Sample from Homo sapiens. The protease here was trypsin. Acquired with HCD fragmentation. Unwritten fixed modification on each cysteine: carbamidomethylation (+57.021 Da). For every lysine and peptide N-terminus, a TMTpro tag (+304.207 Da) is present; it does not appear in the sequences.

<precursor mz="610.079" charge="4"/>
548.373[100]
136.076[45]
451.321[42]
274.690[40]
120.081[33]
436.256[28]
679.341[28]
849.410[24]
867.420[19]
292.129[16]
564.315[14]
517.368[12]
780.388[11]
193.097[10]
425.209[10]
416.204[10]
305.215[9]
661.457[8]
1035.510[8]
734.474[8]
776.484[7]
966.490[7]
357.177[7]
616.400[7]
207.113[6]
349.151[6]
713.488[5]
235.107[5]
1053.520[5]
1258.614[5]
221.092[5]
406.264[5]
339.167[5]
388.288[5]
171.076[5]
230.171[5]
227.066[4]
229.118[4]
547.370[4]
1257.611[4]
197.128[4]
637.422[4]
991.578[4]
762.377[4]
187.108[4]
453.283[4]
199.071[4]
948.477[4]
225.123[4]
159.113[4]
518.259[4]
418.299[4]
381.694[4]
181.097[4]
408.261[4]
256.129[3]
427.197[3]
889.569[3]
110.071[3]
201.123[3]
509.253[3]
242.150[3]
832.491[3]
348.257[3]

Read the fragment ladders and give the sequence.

With a charge of 4+, the precursor at m/z 610.079 amounts to 2436.287 Da as a neutral molecule.

Beginning at water plus a proton (19.018), read the y ions from the C-terminus:
y1 451.321: +432.303 = K(+304.21)
y2 548.373: +97.052 = P
y3 661.457: +113.084 = L/I
y4 776.484: +115.027 = D
y5 889.569: +113.085 = L/I
Interval from the last y ion to the full peptide (MH+): 1547.73 = a stretch of undetermined residues

b ions, from the N-terminus, starting at a proton (1.007):
b1 436.256: +435.249 = M with the terminal +304.21
b2 564.315: +128.059 = Q
b3 679.341: +115.026 = D
b4 780.388: +101.047 = T
b5 867.420: +87.032 = S
b6 966.490: +99.070 = V
b7 1053.520: +87.030 = S
b9 1257.611: +204.091 = a gap consistent with F + G

From b 1257.611, y 889.569 and the neutral mass: 291.12 = a gap consistent with Q + Y

So far the sequence reads MQDTSVS[gap 204.091][gap 291.12]LDLPK, with masses in place of the unread parts. Read L as L or I.

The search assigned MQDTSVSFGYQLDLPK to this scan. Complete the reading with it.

The gap of 204.091 is FG, calculated 204.090.
The gap of 291.12 is YQ, calculated 291.122.
Its calculated mass is 2436.286 Da, and the precursor gives 2436.287.

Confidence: 0.99
Matched peaks: {"y1": 451.321, "y2": 548.373, "y2^2": 274.690, "y3": 661.457, "y4": 776.484, "y5": 889.569, "b1": 436.256, "b2": 564.315, "b3": 679.341, "b4": 780.388, "b5": 867.420, "b6": 966.490, "b7": 1053.520, "b9": 1257.611, "b4-H2O": 762.377, "b5-H2O": 849.410, "b6-H2O": 948.477, "b7-H2O": 1035.510, "a1": 408.261, "internal-SV-CO": 159.113, "internal-SV": 187.108, "internal-GY-CO": 193.097, "internal-LD-CO": 201.123, "internal-SF-CO": 207.113, "internal-GY": 221.092, "internal-LD": 229.118, "internal-SF": 235.107, "internal-QL": 242.150, "internal-YQ": 292.129, "internal-GYQ": 349.151, "internal-QLD": 357.177, "imm F": 120.081, "imm Y": 136.076, "tag ion": 305.215, "b9 iso1": 1258.614}